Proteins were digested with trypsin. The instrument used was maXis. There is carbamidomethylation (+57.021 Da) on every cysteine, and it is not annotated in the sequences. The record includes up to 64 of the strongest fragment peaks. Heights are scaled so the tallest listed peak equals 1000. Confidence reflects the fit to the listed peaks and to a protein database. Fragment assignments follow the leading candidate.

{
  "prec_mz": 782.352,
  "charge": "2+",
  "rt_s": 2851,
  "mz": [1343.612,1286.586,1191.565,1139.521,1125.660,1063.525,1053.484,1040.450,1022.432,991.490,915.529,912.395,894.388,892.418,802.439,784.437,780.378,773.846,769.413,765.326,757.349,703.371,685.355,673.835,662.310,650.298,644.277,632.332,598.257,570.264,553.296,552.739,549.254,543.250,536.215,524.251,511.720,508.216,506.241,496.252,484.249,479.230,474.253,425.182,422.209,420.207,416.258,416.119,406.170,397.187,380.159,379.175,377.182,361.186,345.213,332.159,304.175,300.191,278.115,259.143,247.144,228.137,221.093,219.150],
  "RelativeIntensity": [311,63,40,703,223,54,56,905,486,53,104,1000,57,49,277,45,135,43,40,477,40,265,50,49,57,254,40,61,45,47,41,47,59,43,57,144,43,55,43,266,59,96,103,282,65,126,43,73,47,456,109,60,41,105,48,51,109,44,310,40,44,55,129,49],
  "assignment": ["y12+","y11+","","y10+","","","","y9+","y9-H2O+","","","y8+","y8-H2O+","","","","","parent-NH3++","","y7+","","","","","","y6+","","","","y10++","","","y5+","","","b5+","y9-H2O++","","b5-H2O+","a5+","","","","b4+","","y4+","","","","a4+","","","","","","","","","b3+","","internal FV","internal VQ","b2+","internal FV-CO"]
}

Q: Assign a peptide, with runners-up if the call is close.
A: {"GYGFVQFDTEDSAK": "99%"}

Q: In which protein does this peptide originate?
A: Polyadenylate-binding protein 4 (PAB4, O22173), residues 175 to 188; number of other genes with the same peptide: 1.